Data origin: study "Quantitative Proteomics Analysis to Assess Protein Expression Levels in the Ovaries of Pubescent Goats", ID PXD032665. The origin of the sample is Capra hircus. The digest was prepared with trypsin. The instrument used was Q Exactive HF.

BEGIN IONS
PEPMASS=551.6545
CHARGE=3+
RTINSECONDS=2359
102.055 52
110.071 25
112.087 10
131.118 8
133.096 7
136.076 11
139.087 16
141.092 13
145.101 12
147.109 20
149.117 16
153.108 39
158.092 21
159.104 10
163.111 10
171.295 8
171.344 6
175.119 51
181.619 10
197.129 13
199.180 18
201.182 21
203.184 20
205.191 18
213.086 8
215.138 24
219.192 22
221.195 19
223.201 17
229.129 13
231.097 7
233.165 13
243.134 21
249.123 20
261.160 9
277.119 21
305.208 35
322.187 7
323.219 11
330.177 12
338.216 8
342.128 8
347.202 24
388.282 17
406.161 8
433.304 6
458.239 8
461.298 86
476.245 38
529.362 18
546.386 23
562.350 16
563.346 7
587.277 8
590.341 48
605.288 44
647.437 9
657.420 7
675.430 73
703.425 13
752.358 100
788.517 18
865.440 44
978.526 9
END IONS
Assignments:
175.119  y1+
347.202  y3+
476.245  y4+
605.288  y5+
752.358  y6+
865.440  y7+
978.526  y8+
546.386  b2+
675.430  b3+
338.216  b3++
788.517  b4+
158.092  y1-NH3+
229.129  y2-NH3+
330.177  y3-NH3+
458.239  y4-H2O+
587.277  y5-H2O+
529.362  b2-NH3+
657.420  b3-H2O+
647.437  a3+
406.161  int FEE
102.055  Imm-E
112.087  Imm-R-NH3
Putative peptide: LK(+304.21)ELIFEETAR
ID confidence: high, 99%
Modified residues: an iTRAQ 8-plex tag on K2
Elemental formula: C68[13C]7H125N18[15N]O22
Calculated mass: 1651.9452 Da
Error: -2.1 ppm
Intensity explained: 45%
Bond coverage: 8 of 10